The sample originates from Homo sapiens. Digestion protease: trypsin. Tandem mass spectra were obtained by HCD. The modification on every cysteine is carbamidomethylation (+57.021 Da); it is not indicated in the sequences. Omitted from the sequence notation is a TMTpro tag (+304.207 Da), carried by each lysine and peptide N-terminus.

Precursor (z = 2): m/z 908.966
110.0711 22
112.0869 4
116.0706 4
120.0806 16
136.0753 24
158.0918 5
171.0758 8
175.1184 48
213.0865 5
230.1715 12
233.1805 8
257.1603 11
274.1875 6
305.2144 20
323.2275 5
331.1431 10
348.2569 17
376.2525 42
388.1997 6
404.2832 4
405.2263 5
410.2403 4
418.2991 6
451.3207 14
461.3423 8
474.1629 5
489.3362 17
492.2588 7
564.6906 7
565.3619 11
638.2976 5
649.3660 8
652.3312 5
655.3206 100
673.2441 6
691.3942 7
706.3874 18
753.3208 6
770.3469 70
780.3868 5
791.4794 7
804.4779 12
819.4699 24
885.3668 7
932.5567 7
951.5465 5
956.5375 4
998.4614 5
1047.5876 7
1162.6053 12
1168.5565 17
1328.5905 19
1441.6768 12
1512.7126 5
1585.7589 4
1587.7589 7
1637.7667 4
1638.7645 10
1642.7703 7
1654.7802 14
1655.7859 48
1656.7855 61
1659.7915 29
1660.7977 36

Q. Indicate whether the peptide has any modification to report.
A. No.

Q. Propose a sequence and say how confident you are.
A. AICGLIDDYSMVR, very strong

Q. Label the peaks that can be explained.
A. 175.1184 (y(1)+); 274.1875 (y(2)+); 405.2263 (y(3)+); 492.2588 (y(4)+); 655.3206 (y(5)+); 770.3469 (y(6)+); 885.3668 (y(7)+); 998.4614 (y(8)+); 1168.5565 (y(10)+); 1328.5905 (y(11)+); 1441.6768 (y(12)+); 376.2525 (b(1)+); 489.3362 (b(2)+); 649.3660 (b(3)+); 706.3874 (b(4)+); 819.4699 (b(5)+); 932.5567 (b(6)+); 1047.5876 (b(7)+); 1162.6053 (b(8)+); 158.0918 (y(1)-NH3+); 257.1603 (y(2)-NH3+); 388.1997 (y(3)-NH3+); 638.2976 (y(5)-NH3+); 753.3208 (y(6)-NH3+); 348.2569 (a(1)+); 461.3423 (a(2)+); 791.4794 (a(5)+); 331.1431 (int. ICG); 112.0869 (imm R-NH3); 136.0753 (imm Y); 305.2144 (intact tag)

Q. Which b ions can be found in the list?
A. b1, b2, b3, b4, b5, b6, b7 and b8.

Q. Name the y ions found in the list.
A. y1, y2, y3, y4, y5, y6, y7, y8, y10, y11 and y12.